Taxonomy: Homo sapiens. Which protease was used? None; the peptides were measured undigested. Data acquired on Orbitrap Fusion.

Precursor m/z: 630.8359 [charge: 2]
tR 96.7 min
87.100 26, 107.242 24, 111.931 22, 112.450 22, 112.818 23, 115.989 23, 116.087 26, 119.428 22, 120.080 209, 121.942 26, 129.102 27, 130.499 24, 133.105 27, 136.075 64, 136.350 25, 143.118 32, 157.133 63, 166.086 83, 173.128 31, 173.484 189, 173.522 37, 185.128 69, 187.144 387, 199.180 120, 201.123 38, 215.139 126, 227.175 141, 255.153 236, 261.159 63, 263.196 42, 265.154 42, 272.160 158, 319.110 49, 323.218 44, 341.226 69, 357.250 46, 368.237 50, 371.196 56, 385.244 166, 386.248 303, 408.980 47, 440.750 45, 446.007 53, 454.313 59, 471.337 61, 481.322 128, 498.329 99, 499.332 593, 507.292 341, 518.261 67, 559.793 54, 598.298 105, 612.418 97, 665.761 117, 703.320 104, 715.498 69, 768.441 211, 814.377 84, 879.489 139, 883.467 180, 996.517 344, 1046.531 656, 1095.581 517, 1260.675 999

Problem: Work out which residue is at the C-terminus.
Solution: Phenylalanine [F].

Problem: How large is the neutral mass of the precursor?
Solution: 1259.657 Da, which is the difference m/z − 1.00728 multiplied by 2.

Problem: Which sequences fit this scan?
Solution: TLYDSRLFVF
Probability correct: 99%
Lower-ranked matches: none

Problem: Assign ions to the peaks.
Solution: y1+ = 166.086; y2+ = 265.154; y6+ = 768.441; y7+ = 883.467; y8+ = 1046.531; b2+ = 215.139; b8+ = 996.517; b9+ = 1095.581; a2+ = 187.144; immonium F = 120.080; immonium Y = 136.075

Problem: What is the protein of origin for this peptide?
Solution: Trafficking protein particle complex subunit 9 (TRAPPC9, Q96Q05), residues 109 to 118.